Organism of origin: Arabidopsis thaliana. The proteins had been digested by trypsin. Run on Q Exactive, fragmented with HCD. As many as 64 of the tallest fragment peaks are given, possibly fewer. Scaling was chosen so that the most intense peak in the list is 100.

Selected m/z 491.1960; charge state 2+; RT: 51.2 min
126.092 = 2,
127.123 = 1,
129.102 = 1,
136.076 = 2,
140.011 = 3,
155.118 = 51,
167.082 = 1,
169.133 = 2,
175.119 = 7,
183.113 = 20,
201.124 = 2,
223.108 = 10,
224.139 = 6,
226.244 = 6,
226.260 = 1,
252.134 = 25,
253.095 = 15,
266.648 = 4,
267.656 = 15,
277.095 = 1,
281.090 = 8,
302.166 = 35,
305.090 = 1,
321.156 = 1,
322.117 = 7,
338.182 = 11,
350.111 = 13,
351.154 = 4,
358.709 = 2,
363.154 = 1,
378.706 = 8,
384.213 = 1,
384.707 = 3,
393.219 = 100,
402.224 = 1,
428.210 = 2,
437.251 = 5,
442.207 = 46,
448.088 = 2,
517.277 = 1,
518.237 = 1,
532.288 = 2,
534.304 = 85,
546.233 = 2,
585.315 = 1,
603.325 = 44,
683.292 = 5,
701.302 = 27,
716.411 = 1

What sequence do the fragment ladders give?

In neutral form, the 2+ precursor at m/z 491.1960 has a mass of 980.377 Da.

y fragments, read from the C-terminus, starting with one water and one proton (19.018):
y1 175.119: +156.101 = R
y2 338.182: +163.063 = Y
y3 437.251: +99.069 = V
y4 534.304: +97.053 = P
y5 701.302: +166.998 = S(+79.97)
End of the y ladder to MH+: 280.08 = a gap that this step does not resolve

b series from the N-terminal end, starting value H+ (1.007):
b? 281.090: +280.083 = a gap that this step does not resolve
b? 448.088: +166.998 = S(+79.97)

The steps fix [gap 280.083]S[Phospho]PVYR, where a mass stands for residues that they leave open.

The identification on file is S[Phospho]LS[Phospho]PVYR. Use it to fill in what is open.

280.083 Da is S[Phospho]L, whose residues add up to 280.082.
Total: 980.377 Da calculated, 980.377 Da from the precursor.

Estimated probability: 99%
Matched peaks: 534.30: y4, 442.21: prec-H3PO4^2, 603.33: y5-H3PO4, 302.17: y5-H3PO4^2, 701.30: y5, 183.11: b2-H3PO4, 253.10: a2, 267.66: y4^2, 350.11: b3-H3PO4, 338.18: y2, 281.09: b2, 175.12: y1, 683.29: y5-H2O, 437.25: y3, 351.15: y5^2, 140.01: a1, 448.09: b3, 358.71: y6-H3PO4^2, 546.23: b5-H3PO4, 136.08: imm(Y), 517.28: y4-NH3, 321.16: y2-NH3, 716.41: y6-H3PO4